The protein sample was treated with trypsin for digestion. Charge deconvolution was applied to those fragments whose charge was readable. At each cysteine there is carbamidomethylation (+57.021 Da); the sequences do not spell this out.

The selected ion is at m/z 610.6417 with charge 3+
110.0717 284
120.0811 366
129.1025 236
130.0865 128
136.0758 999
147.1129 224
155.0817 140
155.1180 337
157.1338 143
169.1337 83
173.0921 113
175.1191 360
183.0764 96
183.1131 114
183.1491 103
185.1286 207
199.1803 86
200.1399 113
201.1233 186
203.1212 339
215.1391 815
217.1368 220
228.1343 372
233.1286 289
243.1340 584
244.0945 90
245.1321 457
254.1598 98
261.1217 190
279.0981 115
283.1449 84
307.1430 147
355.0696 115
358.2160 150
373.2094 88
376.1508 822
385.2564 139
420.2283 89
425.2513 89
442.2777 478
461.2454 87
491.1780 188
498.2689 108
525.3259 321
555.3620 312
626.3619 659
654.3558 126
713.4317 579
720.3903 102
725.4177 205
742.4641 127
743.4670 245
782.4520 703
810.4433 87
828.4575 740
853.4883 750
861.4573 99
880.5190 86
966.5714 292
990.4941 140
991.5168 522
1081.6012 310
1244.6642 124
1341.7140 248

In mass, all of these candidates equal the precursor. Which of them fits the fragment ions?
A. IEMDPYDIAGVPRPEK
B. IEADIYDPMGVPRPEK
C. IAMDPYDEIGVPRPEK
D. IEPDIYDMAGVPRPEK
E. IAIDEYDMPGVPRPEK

Best fit: A

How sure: firm, 99%
What each peak is:
* 147.1129 = y1
* 373.2094 = y3
* 626.3619 = y5
* 782.4520 = y7
* 853.4883 = y8
* 966.5714 = y9
* 1081.6012 = y10
* 1244.6642 = y11
* 1341.7140 = y12
* 243.1340 = b2
* 129.1025 = y1-H2O
* 130.0865 = y1-NH3
* 215.1391 = a2
* 228.1343 = int(AGV)
* 376.1508 = int(DPY)
* 491.1780 = int(DPYD)
* 136.0758 = imm Y